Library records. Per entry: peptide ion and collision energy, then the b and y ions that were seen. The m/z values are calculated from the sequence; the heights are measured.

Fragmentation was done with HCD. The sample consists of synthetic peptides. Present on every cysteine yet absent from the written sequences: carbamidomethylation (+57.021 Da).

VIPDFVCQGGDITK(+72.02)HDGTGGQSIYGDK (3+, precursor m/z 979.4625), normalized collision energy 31
147.11 32 y1
213.16 70 b2
262.14 27 y2
310.21 2 b3
319.16 68 y3
425.24 3 b4
482.22 100 y4
513.25 2 y10++
572.31 8 b5
595.31 8 y5
599.27 3 y12++
667.80 29 y13++
671.38 3 b6
682.34 24 y6
767.86 21 y14++
801.90 4 b14++
818.38 11 y15++
867.42 8 y8
874.93 23 y16++
924.44 28 y9
927.94 2 b16++
932.44 7 y17++
960.95 12 y18++
989.46 66 y19++
1025.49 8 y10
1053.49 12 y20++
1082.51 47 y11
1188.54 7 b11
1197.54 40 y12
1301.62 6 b12
1314.09 1 y24++
1334.60 36 y13
1338.12 3 b25++
1419.16 1 y26++
1534.71 18 y14
1635.76 9 y15
1748.84 10 y16
1920.89 4 y18
1977.91 5 y19

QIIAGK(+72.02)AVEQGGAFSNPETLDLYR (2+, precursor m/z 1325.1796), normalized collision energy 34
175.12 41 y1
242.15 50 b2
338.18 15 y2
355.23 21 b3
426.27 12 b4
451.27 89 y3
483.29 28 b5
566.29 32 y4
679.38 13 y5
683.41 13 b6
754.45 16 b7
780.43 32 y6
909.47 7 y7
1006.52 100 y8
1120.56 26 y9
1207.60 34 y10
1354.66 24 y11
1425.70 17 y12
1482.72 21 y13
1539.74 54 y14
1667.80 29 y15
1796.84 40 y16
1895.91 18 y17
1966.95 19 y18

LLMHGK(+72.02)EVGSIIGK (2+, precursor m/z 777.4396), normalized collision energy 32
147.11 30 y1
204.13 100 y2
227.18 33 b2
317.22 54 y3
358.22 2 b3
430.30 6 y4
441.23 2 b7++
490.77 2 b8++
495.27 16 b4
517.33 4 y5
519.28 7 b9++
552.30 6 b5
562.79 8 b10++
574.36 17 y6
598.84 47 y11++
619.33 1 b11++
664.36 27 y12++
673.42 11 y7
720.90 10 y13++
752.41 10 b6
802.47 8 y8
881.45 16 b7
980.52 11 b8
1002.58 5 y9
1037.54 7 b9
1059.60 37 y10
1124.58 22 b10
1196.66 12 y11
1237.66 16 b11
1327.70 6 y12
1350.74 11 b12
1407.77 2 b13

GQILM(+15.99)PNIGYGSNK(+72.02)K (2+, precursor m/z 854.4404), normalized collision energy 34
147.11 19 y1
186.09 58 b2
299.17 37 b3
347.23 7 y2
412.26 20 b4
605.33 17 y5
768.39 7 y6
825.41 36 y7
938.49 12 y8
1149.59 100 y10
1296.63 8 y11

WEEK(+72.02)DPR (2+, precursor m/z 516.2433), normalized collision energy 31
175.12 11 y1
272.17 100 y2
294.16 1 y4++
316.13 7 b2
358.68 1 y5++
387.20 2 y3
587.31 6 y4
645.29 1 b4
716.36 14 y5
760.31 3 b5
845.40 12 y6

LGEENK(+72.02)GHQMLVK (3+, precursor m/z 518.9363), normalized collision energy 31
147.11 100 y1
171.11 37 b2
246.18 22 y2
300.16 10 b3
359.27 7 y3
372.18 5 b6++
378.22 1 y6++
406.73 5 y7++
506.78 7 y8++
533.25 2 b9++
563.81 10 y9++
598.77 1 b10++
618.36 6 y5
628.33 8 y10++
655.31 2 b11++
692.85 10 y11++
704.85 10 b12++
721.36 77 y12++
755.42 10 y6
800.38 2 b7
812.44 19 y7
1012.56 4 y8
1126.60 4 y9
1196.54 8 b10
1255.65 4 y10

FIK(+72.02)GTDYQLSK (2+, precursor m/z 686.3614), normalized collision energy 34
147.11 16 y1
234.14 24 y2
261.16 14 b2
347.23 22 y3
461.28 17 b3
475.29 12 y4
556.29 21 y9++
638.35 28 y5
753.38 14 y6
854.43 19 y7
911.45 100 y8
1111.56 91 y9
1224.65 3 y10

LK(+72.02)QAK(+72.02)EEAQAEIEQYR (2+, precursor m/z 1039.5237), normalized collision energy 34
175.12 37 y1
314.21 100 b2
338.18 21 y2
442.27 40 b3
466.24 32 y3
513.30 20 b4
595.28 34 y4
708.37 25 y5
837.41 32 y6
908.45 52 y7
1036.51 40 y8
1107.54 64 y9
1236.59 73 y10
1365.63 86 y11
1565.74 49 y12
1636.78 37 y13
1764.84 27 y14

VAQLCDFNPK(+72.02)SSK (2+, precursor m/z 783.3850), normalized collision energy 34
147.11 13 y1
171.11 29 b2
234.14 11 y2
299.17 69 b3
321.18 25 y3
412.26 8 b4
521.29 6 y4
618.35 100 y5
732.39 27 y6
879.46 27 y7
994.48 40 y8

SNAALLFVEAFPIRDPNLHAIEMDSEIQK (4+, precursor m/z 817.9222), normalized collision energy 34
147.11 29 y1
202.08 100 b2
273.12 84 b3
275.17 20 y2
344.16 34 b4
388.26 21 y3
457.24 26 b5
570.32 6 b6
604.33 22 y5
650.81 10 y11++
707.36 4 y12++
717.39 4 b7
719.36 8 y6
812.90 33 y14++
818.41 35 y21+++
850.40 21 y7
900.45 6 y23+++
928.49 8 b17++
938.15 7 y24+++
979.44 38 y8
1053.54 30 y18++
1092.52 35 y9
1127.07 23 y19++
1162.59 31 y20++
1163.56 71 y10
1227.11 21 y21++
1276.64 20 y22++
1300.62 18 y11
1350.18 16 y23++
1624.80 7 y14

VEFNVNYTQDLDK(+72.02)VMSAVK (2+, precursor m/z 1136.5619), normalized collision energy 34
147.11 56 y1
229.12 100 b2
246.18 21 y2
376.19 19 b3
404.25 48 y4
490.23 35 b4
535.29 52 y5
589.30 37 b5
634.36 35 y6
834.48 26 y7
949.50 28 y8
1062.59 16 y9
1177.61 35 y10
1305.67 19 y11
1406.72 60 y12
1569.78 15 y13
1683.83 43 y14

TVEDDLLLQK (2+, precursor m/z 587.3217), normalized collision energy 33
147.11 17 y1
201.12 68 b2
275.17 20 y2
330.17 4 b3
388.26 37 y3
445.19 6 b4
501.34 24 y4
560.22 2 b5
614.42 15 y5
729.45 13 y6
844.48 27 y7
973.52 100 y8
1072.59 3 y9

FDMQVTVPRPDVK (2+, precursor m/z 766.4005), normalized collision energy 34
147.11 22 y1
246.18 18 y2
263.10 39 b2
361.21 6 y3
394.14 8 b3
522.20 20 b4
621.27 5 b5
711.41 74 y6
810.48 21 y7
911.53 100 y8
1010.60 61 y9
1138.66 16 y10
1171.59 5 b10
1269.70 8 y11
1286.62 14 b11

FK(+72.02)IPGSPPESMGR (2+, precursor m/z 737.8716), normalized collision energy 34
175.12 5 y1
232.14 1 y2
348.19 52 b2
363.18 1 y3
387.18 3 y7++
450.21 3 y4
461.28 11 b3
507.74 5 y10++
564.28 1 y11++
579.26 1 y5
676.31 3 y6
702.38 1 b6
773.36 13 y7
860.39 2 y8
917.41 4 y9
1014.47 100 y10
1127.55 13 y11